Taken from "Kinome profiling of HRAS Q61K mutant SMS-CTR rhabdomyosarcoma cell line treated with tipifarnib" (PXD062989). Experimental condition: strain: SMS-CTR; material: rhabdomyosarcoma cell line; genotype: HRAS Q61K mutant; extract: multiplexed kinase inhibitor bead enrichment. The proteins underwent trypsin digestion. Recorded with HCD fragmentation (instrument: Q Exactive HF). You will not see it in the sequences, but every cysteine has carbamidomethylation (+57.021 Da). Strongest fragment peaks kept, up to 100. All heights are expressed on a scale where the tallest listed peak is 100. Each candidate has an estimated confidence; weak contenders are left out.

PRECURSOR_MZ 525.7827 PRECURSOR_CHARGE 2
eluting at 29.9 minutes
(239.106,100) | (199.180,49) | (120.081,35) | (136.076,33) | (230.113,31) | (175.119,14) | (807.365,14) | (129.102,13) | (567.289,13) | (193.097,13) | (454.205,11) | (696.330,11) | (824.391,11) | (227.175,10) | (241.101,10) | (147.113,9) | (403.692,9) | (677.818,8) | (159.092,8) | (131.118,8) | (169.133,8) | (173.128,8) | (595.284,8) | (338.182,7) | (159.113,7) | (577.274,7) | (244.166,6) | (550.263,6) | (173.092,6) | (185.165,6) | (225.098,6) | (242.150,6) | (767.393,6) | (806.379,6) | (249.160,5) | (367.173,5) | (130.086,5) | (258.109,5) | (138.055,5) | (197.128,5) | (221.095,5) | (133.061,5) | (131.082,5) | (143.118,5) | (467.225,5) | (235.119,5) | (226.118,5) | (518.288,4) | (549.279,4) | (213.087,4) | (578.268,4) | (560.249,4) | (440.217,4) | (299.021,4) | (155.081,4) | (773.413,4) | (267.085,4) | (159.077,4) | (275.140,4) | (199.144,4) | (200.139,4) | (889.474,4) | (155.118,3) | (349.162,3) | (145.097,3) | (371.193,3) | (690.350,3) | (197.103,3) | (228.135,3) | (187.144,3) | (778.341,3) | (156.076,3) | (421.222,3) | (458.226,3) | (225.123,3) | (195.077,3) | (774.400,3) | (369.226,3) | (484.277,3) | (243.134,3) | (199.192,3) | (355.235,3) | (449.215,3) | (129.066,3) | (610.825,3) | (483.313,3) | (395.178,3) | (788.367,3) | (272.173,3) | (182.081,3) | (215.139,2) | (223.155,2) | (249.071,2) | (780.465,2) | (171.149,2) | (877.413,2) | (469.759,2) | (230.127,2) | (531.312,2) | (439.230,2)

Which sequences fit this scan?
LLQELSHPN
Certainty: 0.99

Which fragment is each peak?
y1 133.06
a2 199.18
y2-NH3 213.09
b2 227.18
y2 230.11
y5-H2O 2+ 275.14
int(LSH) 338.18
y3-H2O 349.16
b3 355.24
y3 367.17
int(LQE) 371.19
y7-H2O 2+ 403.69
y4 454.21
int(QELS) 458.23
int(ELSH) 467.23
b4 484.28
y5-H2O 549.28
y5-NH3 550.26
y5 567.29
y6 696.33
y7-H2O 806.38
y7-NH3 807.37
y7 824.39